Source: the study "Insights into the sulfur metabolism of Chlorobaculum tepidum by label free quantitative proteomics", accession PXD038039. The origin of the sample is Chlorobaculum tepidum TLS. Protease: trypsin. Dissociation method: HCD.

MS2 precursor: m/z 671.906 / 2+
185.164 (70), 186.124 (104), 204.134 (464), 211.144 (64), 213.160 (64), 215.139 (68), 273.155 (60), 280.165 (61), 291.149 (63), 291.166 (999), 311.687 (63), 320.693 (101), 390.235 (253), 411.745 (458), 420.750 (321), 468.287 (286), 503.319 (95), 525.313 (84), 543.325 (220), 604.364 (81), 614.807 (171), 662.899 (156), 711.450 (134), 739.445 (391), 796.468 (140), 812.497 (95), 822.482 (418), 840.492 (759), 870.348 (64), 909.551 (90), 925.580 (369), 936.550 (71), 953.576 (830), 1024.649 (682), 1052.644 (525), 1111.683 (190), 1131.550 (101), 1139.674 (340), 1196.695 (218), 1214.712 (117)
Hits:
  RLVSSPVTLVSGK 0.99
Formula: C59H107N17O18 | Calculated monoisotopic mass: 1341.7980 Da | Bonds covered: 8 of 12 | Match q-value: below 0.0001 | From protein: Chaperone protein HtpG (htpG, Q8KE61) | Order not shown by the fragments: R1-S5
Assignments:
| m/z | ion |
|---|---|
| 185.164 | int(LV-CO) |
| 186.124 | y2-H2O |
| 204.134 | y2 |
| 213.160 | int(LV) |
| 215.139 | int(TL) |
| 273.155 | y3-H2O |
| 291.166 | y3 |
| 311.687 | b6-H2O(2+) |
| 320.693 | b6(2+) |
| 390.235 | y4 |
| 411.745 | b8-H2O(2+) |
| 420.750 | b8(2+) |
| 468.287 | b9-H2O(2+) |
| 503.319 | y5 |
| 525.313 | b5-H2O |
| 543.325 | b5 |
| 604.364 | y6 |
| 662.899 | prec-H2O(2+) |
| 711.450 | a7 |
| 739.445 | b7 |
| 812.497 | a8 |
| 822.482 | b8-H2O |
| 840.492 | b8 |
| 925.580 | a9 |
| 936.550 | b9-NH3 |
| 953.576 | b9 |
| 1024.649 | a10 |
| 1052.644 | b10 |
| 1111.683 | a11 |
| 1139.674 | b11 |
| 1196.695 | b12 |